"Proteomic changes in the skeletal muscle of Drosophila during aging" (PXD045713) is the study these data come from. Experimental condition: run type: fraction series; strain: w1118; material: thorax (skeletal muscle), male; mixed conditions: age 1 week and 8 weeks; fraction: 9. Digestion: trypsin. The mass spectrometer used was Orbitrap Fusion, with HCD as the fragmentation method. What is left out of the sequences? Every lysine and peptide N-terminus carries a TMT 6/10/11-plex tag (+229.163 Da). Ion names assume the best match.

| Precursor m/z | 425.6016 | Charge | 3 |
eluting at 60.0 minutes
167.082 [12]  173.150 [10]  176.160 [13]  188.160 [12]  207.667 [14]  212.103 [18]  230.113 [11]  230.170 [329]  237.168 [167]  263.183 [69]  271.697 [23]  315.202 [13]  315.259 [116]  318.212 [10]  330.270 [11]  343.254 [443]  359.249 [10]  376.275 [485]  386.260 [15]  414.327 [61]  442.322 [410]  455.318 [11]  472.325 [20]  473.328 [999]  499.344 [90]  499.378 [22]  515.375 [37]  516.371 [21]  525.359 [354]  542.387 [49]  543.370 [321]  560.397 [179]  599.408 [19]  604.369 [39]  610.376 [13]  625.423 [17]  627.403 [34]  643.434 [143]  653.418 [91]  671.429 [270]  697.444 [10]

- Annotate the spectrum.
  212.103  int. TQ-H2O
230.113  int. TQ
230.170  tag ion
237.168  y(2)(2+)
315.259  a(1)
343.254  b(1)
359.249  y(1)-NH3
376.275  y(1)
414.327  a(2)
442.322  b(2)
455.318  y(2)-H2O
473.328  y(2)
515.375  a(3)
525.359  b(3)-H2O
543.370  b(3)
604.369  y(3)
643.434  a(4)
653.418  b(4)-H2O
671.429  b(4)

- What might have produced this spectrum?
  LVTQMPK
Conf.: 0.99
Alternative assignments: none

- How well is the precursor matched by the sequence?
  Referenced to the computed m/z of 425.6017, the error is -0.3 ppm.

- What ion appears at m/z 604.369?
  The peak at m/z 604.369 comes from y(3), that is, the last 3 residues (MPK), charge 1+.

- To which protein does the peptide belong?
  GH20621p (Jhbp13, Q9VK12), residues 117 to 123.

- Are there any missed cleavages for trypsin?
  No missed cleavages.